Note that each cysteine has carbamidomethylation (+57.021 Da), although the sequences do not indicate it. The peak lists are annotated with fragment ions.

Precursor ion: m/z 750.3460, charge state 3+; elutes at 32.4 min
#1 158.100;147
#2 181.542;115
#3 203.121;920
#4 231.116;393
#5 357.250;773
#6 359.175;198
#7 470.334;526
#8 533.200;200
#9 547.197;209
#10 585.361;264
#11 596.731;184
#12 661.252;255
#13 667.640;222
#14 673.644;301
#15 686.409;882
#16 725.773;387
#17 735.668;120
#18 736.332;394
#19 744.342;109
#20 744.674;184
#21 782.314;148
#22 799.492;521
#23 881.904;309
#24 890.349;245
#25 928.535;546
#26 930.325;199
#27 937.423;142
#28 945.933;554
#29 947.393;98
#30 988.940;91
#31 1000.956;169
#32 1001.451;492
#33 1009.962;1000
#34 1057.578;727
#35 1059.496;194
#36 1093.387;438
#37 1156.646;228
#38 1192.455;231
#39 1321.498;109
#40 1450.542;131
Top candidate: unknown
Measured neutral mass: 2248.016 Da

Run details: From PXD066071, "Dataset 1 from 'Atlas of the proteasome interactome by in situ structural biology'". The analysed material came from Homo sapiens. Conditions of this sample: treatment: in situ SDA crosslinking with UV; fraction: SEC fraction 6. Digestion enzyme: trypsin. Instrument | Orbitrap Eclipse.